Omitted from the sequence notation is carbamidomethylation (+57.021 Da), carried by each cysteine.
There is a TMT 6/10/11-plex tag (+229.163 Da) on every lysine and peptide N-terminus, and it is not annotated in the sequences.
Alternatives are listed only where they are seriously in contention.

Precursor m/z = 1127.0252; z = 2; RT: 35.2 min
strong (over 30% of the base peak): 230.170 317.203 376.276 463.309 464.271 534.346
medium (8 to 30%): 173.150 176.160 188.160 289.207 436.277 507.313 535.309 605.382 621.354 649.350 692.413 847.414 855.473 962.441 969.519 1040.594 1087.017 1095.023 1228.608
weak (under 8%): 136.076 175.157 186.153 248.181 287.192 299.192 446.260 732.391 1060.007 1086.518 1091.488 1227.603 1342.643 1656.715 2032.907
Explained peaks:
| m/z | ion |
|---|---|
| 376.276 | y1 +K |
| 463.309 | y2 +S |
| 534.346 | y3 +A |
| 605.382 | y4 +A |
| 692.413 | y5 +S |
| 855.473 | y6 +Y |
| 969.519 | y7 +N |
| 1227.603 | y9 +EE |
| 1342.643 | y10 +D |
| 317.203 | b1 +S |
| 464.271 | b2 +F |
| 535.309 | b3 +A |
| 649.350 | b4 +N |
| 446.260 | b2-H2O |
| 732.391 | b5-CH4SO |
| 847.414 | b6-CH4SO |
| 962.441 | b7-CH4SO |
| 1091.488 | b8-CH4SO |
| 289.207 | a1 |
| 436.277 | a2 |
| 507.313 | a3 |
| 621.354 | a4 |
| 1095.023 | precursor-CH4SO^2 |
| 136.076 | imm(Y) |
| 230.170 | whole tag |
Best match: SFANM(ox)DDEENYSAASK
How sure: very strong
Modified residues: oxidation on M5 | Error: +2.2 ppm | Cleavages seen: 13 of 15 | Source protein: Centromere/kinetochore protein zw10 homolog (Zw10, O54692) | Protein's organism: Mus musculus | Residues the ladder does not order: M5-D6

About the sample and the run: Sample organism: Mus musculus. Cleaved with trypsin. Spectra were acquired by HCD fragmentation; the instrument was Q Exactive.